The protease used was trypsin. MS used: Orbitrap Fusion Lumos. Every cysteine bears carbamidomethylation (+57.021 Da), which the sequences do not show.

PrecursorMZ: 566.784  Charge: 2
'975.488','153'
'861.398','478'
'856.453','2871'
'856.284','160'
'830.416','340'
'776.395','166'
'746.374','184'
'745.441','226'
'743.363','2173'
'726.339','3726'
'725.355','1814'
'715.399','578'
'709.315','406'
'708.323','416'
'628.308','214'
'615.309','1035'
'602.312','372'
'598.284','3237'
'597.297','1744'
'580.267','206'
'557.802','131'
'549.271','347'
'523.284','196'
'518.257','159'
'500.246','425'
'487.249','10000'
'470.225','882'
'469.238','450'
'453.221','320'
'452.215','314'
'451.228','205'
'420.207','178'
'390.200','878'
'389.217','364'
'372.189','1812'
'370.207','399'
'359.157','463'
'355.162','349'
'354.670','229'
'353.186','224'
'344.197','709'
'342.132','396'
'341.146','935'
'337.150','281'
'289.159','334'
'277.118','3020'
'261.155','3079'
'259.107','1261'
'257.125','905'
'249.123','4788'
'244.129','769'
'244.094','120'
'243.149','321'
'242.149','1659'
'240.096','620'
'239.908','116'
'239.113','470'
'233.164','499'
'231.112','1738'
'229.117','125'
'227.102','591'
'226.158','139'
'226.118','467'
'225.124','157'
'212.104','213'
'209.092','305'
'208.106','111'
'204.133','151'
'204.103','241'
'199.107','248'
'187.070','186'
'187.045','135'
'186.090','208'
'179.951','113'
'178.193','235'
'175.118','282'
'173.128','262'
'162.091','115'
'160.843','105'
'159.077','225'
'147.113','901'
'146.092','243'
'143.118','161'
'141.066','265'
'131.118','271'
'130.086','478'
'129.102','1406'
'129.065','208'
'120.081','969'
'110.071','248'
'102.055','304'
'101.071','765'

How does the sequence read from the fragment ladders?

At charge 2+, a precursor m/z of 566.784 gives a neutral mass of 1131.553 Da.

With water plus a proton (19.018) as the starting point, the y ladder from the C-terminus reads:
y1 147.113: +128.095 = K
y2 261.155: +114.042 = N
y4 487.249: +226.094 = possibly E + P
y5 615.309: +128.060 = Q
y7 856.453: +241.144 = possibly L/I + Q
Spacing between the final y ion and MH+: 276.11 = possibly E + F

Take a proton (1.007) as the start and read the b series from the N-terminus:
b2 277.118: +276.111 = possibly E + F
b3 390.200: +113.082 = L/I
b4 518.257: +128.057 = Q
b6 743.363: +225.106 = possibly P + Q
Delta mass, final b ion to full peptide (MH+ minus water): 371.19 = a stretch of undetermined residues

The complement of y 487.249 lies 97.04 from b 743.363: P
The complement of y 261.155 lies 129.05 from b 743.363: E

Together the steps give (276.111 Da)LQQPENK, with each open stretch written as its mass. Read L as L or I.

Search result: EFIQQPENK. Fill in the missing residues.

EF weighs 276.111, for the gap of 276.111.
The peptide's calculated mass is 1131.556 Da.

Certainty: confident, 99%
Annotated peaks:
- 101.071: imm Q
- 102.055: a1
- 120.081: imm F
- 129.102: y1-H2O
- 130.086: y1-NH3
- 147.113: y1
- 199.107: internal-PE-CO
- 209.092: internal-PE-H2O
- 226.118: internal-QP
- 227.102: internal-PE
- 242.149: internal-IQ
- 244.094: internal-EN
- 244.129: y4^2+
- 249.123: a2
- 257.125: internal-QQ
- 259.107: b2-H2O
- 261.155: y2
- 277.118: b2
- 337.150: internal-QPE-H2O
- 341.146: internal-PEN
- 355.162: internal-QPE
- 370.207: internal-IQQ
- 372.189: y6^2+
- 389.217: internal-FIQ
- 390.200: b3
- 469.238: y4-H2O
- 470.225: y4-NH3
- 487.249: y4
- 500.246: b4-H2O
- 518.257: b4
- 597.297: y5-H2O
- 598.284: y5-NH3
- 615.309: y5
- 628.308: b5-H2O
- 725.355: b6-H2O
- 726.339: b6-NH3
- 743.363: b6
- 856.453: y7